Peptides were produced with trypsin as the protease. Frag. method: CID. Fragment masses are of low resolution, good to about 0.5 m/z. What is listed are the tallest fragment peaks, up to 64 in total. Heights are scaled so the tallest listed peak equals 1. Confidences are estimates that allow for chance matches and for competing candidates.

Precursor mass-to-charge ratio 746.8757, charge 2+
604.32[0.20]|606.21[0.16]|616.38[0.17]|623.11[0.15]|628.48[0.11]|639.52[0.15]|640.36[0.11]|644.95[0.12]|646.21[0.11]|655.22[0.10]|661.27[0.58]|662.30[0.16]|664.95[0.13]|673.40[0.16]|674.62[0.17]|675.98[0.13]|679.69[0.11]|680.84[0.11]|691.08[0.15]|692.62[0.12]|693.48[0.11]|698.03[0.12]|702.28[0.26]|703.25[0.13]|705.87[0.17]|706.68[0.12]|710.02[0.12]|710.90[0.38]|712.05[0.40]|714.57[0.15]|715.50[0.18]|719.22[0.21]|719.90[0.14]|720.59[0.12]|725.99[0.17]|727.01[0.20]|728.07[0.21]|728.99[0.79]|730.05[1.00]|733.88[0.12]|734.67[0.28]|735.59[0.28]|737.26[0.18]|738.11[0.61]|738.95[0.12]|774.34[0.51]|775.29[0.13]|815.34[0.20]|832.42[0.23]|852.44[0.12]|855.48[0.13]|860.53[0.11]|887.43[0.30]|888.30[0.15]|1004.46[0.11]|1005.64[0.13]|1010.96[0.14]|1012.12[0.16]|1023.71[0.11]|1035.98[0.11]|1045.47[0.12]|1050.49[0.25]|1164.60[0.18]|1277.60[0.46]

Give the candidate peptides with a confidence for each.
SQLNYILGDNPMK
Reliability: very strong

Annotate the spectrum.
604.32 y(5), 606.21 b(5), 639.52 y(11)++, 661.27 y(6), 662.30 y(6) iso1, 702.28 b(6)-NH3, 703.25 b(6)-NH3 iso1, 738.11 precursor-H2O++, 774.34 y(7), 775.29 y(7) iso1, 832.42 b(7), 887.43 y(8), 888.30 y(8) iso1, 1004.46 b(9), 1050.49 y(9), 1164.60 y(10), 1277.60 y(11)

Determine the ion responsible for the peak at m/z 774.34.
For m/z 774.34, the assignment is y(7): the last 7 residues (LGDNPMK), charge 1+.